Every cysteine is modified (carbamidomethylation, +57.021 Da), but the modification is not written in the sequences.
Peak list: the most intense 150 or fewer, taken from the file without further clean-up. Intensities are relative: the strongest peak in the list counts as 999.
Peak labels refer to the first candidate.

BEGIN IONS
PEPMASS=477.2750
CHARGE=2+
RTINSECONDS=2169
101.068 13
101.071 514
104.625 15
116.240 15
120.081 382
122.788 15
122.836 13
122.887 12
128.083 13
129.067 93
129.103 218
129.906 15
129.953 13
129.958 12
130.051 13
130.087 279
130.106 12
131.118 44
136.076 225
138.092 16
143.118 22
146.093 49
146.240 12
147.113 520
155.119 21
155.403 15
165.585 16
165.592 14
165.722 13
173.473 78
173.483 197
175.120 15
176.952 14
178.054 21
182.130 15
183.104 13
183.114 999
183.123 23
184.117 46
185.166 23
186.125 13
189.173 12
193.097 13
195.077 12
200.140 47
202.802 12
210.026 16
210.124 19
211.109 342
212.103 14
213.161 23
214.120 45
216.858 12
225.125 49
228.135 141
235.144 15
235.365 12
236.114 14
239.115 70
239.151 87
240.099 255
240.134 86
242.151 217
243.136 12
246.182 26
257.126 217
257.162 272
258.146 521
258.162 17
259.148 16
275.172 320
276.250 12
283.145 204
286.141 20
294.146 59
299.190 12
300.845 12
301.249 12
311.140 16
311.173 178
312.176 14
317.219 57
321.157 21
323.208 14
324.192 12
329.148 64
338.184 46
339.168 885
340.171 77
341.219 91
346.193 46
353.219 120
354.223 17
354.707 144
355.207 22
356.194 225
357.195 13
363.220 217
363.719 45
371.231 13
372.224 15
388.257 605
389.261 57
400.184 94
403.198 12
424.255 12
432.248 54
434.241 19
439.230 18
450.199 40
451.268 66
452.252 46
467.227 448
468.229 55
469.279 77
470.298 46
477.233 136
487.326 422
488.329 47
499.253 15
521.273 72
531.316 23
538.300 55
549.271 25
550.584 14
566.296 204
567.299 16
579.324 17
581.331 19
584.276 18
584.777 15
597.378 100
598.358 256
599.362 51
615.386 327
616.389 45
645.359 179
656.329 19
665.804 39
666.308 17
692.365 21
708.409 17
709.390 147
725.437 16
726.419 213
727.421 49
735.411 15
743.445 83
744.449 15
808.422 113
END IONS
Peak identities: 183.114 (a2), 339.168 (b3), 388.257 (y3), 258.146 (y2-NH3), 147.113 (y1), 101.071 (imm. Q), 467.227 (b4), 487.326 (y4), 211.109 (b2), 615.386 (y5), 275.172 (y2), 130.087 (y1-NH3), 257.162 (y2-H2O), 598.358 (y5-NH3), 356.194 (internal-VQQ), 129.103 (y1-H2O), 257.126 (internal-QQ), 242.151 (internal-LQ), 726.419 (y6-NH3), 566.296 (b5), 311.173 (a3), 228.135 (internal-VQ), 341.219 (internal-QVL), 743.445 (y6), 340.171 (b3 M+1), 469.279 (internal-QQVL), 389.261 (y3 M+1), 538.300 (a5), 468.229 (b4 M+1), 599.362 (y5-NH3 M+1), 727.421 (y6-NH3 M+1), 488.329 (y4 M+1), 200.140 (internal-VQ-CO), 470.298 (y4-NH3), 184.117 (a2 M+1), 616.389 (y5 M+1), 450.199 (b4-NH3), 549.271 (b5-NH3), 213.161 (internal-VL), 185.166 (internal-VL-CO), 321.157 (b3-H2O), 439.230 (a4), 258.162 (y2-H2O M+1), 567.299 (b5 M+1), 259.148 (y2-NH3 M+1), 372.224 (y6(2+)), 744.449 (y6 M+1), 312.176 (a3 M+1), 357.195 (internal-VQQ M+1), 193.097 (b2-H2O), 371.231 (y3-NH3)
Interpretation: (-17.03)-QVQQVLQK
Probability: 99%
Theoretical neutral mass: 952.5342 Da
Error: +1.3 ppm
Share of listed intensity explained: 67%
Protein match: ATP synthase subunit beta (atpD, Q72E04)
Neutral mass: 952.535 Da
Further peaks fit a co-eluting peptide: FYNVDAVK (2+, m/z 478.25): 246.182 (y2), 311.140 (b2), 317.219 (y3), 432.248 (y4), 531.316 (y5), 645.359 (y6), 808.422 (y7)

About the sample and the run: Organism: Nitratidesulfovibrio vulgaris str. Hildenborough. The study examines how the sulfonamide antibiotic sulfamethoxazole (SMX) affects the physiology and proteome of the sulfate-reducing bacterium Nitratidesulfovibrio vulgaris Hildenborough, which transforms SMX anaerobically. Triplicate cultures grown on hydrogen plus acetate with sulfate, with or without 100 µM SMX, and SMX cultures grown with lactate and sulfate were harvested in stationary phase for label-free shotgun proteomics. The enzyme used for digestion was trypsin. Fragmentation by HCD; spectra measured on Orbitrap Fusion.